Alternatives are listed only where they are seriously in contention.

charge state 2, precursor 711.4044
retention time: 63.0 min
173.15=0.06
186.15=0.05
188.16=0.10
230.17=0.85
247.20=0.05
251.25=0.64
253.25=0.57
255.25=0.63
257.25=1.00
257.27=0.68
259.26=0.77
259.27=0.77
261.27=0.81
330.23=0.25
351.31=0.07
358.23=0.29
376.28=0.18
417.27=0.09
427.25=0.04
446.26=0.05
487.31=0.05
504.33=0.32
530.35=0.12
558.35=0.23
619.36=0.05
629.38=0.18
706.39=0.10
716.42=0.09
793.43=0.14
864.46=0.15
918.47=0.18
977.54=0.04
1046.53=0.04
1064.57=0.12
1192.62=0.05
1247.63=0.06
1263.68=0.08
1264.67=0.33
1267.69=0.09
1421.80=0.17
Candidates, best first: {"[+229.1629]-QSIASSDQK[+229.1629]": "confident, 99%"}
PTMs: a TMT 6/10/11-plex tag on the N-terminus and a TMT 6/10/11-plex tag on K9 | Formula: C54[13C]8H106N14[15N]2O21 | Precursor error: +1.1 ppm | Intensity explained: 35% | Backbone bonds with an ion: 8 of 8 | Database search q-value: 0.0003 | From protein: ZP domain-containing protein (MGAL_10B052630, A0A8B6FDI6) | Location: 478-486 | Measured neutral mass: 1420.794 Da | Order taken from the database: none
Fragment annotation: 376.28 is y1, 504.33 is y2, 619.36 is y3, 706.39 is y4, 793.43 is y5, 864.46 is y6, 977.54 is y7, 1064.57 is y8, 358.23 is b1, 558.35 is b3, 629.38 is b4, 716.42 is b5, 918.47 is b7, 1046.53 is b8, 487.31 is y2-17, 427.25 is b2-18, 330.23 is a1, 417.27 is a2, 530.35 is a3, 1421.80 is precursor, 230.17 is whole tag

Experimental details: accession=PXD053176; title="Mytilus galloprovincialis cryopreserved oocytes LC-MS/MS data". The sample derives from Mytilus galloprovincialis. The sample: material: oocytes; multiplexed conditions: seawater control, DMSO 1.5 M, ethylene glycol 1.5 M, each cryoprotectant with flash freezing or monitored slow freezing; fraction: 3. The digest was prepared with trypsin. Instrument used: LTQ Orbitrap Elite.